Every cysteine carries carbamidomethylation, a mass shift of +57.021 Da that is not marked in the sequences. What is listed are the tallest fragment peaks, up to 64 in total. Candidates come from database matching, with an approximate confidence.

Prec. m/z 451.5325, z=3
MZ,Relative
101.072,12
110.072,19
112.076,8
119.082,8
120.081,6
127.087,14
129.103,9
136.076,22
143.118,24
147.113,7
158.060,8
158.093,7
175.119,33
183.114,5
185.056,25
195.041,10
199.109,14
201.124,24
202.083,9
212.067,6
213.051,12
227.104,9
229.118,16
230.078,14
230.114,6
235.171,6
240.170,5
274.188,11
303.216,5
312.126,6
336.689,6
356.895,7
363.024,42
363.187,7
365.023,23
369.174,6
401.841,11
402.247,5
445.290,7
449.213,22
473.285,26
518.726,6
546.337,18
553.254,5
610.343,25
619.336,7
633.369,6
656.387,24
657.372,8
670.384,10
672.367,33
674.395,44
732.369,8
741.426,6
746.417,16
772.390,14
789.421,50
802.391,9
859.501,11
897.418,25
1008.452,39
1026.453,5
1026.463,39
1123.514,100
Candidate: DNPEGDDHANIR (99%)
PTMs: none; Elemental formula: C53H81N19O23; Intensity explained: 38%; Protein match: Type III effector protein (ALP65_01325, A0A071KXR5); Protein's organism: Pseudomonas aeruginosa; Measured neutral mass: 1351.576 Da; Order taken from the database: D1-N2, G5-D6, N10-I11
Labelled peaks: 1123.51 y10, 1026.46 y9, 1008.45 y9-18, 175.12 y1, 473.29 y4, 610.34 y5, 897.42 y8, 449.21 y8^2+, 110.07 imm. H, 230.08 b2, 213.05 b2-17, 202.08 a2, 363.19 y6^2+, 158.09 y1-17, 212.07 b2-18, 402.25 y3, 553.25 y10-18^2+

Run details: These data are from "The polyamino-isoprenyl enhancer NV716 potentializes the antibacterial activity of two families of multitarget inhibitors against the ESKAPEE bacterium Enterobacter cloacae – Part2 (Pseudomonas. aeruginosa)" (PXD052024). Sample organism: Pseudomonas aeruginosa BWHPSA046. Protein cleavage by trypsin. The spectra were recorded on Q Exactive Plus. The peak lists were processed by MaxQuant, which moves fragments of known charge to their 1+ m/z.